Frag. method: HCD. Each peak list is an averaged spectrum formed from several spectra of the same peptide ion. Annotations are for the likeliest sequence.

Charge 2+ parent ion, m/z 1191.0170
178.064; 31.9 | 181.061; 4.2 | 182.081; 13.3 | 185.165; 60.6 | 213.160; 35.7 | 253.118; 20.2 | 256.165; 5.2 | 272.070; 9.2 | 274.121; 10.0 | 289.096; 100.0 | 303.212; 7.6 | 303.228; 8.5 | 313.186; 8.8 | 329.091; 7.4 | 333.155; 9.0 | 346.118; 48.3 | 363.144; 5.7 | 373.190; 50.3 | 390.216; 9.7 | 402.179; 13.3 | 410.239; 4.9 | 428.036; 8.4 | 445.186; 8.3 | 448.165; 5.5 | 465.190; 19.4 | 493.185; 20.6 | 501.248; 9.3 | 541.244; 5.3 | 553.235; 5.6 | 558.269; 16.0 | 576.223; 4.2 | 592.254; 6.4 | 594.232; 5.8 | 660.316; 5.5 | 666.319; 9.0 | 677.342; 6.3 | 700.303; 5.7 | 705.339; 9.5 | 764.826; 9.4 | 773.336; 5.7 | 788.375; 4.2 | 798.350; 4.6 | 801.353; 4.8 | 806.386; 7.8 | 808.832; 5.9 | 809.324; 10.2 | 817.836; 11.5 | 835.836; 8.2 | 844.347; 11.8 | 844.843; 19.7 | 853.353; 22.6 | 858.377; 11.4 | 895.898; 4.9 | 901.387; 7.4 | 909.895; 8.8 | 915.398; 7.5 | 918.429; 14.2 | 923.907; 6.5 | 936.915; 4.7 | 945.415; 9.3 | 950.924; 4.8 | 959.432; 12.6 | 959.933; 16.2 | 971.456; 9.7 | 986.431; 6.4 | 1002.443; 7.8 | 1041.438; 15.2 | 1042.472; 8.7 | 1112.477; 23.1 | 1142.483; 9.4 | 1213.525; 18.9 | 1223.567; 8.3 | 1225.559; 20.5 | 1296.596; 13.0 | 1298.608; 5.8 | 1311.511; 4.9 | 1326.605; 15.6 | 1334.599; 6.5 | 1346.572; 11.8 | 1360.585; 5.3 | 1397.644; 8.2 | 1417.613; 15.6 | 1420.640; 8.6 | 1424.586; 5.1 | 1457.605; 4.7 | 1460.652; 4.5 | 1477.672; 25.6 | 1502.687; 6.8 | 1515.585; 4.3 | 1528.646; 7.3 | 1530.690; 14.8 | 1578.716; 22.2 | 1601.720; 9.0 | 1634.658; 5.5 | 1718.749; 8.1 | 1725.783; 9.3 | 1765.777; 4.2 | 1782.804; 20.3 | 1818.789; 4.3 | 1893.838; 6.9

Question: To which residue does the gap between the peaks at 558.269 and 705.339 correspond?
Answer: For a gap of 147.070, the match is phenylalanine (F), with residue mass 147.068.

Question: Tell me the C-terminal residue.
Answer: It is tyrosine (Y).

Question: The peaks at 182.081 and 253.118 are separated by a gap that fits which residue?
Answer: Delta = 71.037; match: alanine (A) (residue mass 71.037).

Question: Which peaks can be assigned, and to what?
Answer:
| m/z | ion |
|---|---|
| 182.081 | y1+ |
| 185.165 | a2+ |
| 213.160 | b2+ |
| 253.118 | y2+ |
| 256.165 | internal-AIA |
| 313.186 | internal-QAI |
| 333.155 | internal-QGF |
| 346.118 | internal-C[+57.0215]QG |
| 373.190 | b3+ |
| 402.179 | internal-IC[+57.0215]Q |
| 493.185 | internal-C[+57.0215]QGF |
| 501.248 | b4+ |
| 541.244 | b5-NH3+ |
| 558.269 | b5+ |
| 677.342 | a6+ |
| 705.339 | b6+ |
| 788.375 | b7-H2O+ |
| 806.386 | b7+ |
| 835.836 | b15-NH3++ |
| 844.347 | b15++ |
| 844.843 | b15++ isotope |
| 918.429 | y8+ |
| 923.907 | b17-H3PO4++ |
| 959.432 | b18-H3PO4++ |
| 959.933 | b18-H3PO4++ isotope |
| 1223.567 | y11+ |
| 1334.599 | y12-NH3+ |
| 1420.640 | y13-H3PO4+ |
| 1477.672 | y14-H3PO4+ |
| 1502.687 | b14-H3PO4+ |
| 1578.716 | y15-H3PO4+ |
| 1718.749 | b16-H3PO4+ |
| 1725.783 | y16-H3PO4+ |
| 1782.804 | y17-H3PO4+ |

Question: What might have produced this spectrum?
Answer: VIC[+57.0215]QGFTGS[+79.9663]QGTFHSEQAIAY
Certainty: good

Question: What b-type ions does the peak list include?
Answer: b2, b3, b4, b5, b6, b7 and b15.

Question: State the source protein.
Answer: Succinate--CoA ligase [ADP-forming] subunit alpha (sucD, P0AGE9), residues 11 to 31.

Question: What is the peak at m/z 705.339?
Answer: m/z 705.339 is b6+: the first 6 residues (VICQGF), charge 1+.

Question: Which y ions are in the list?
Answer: y1, y2, y8 and y11.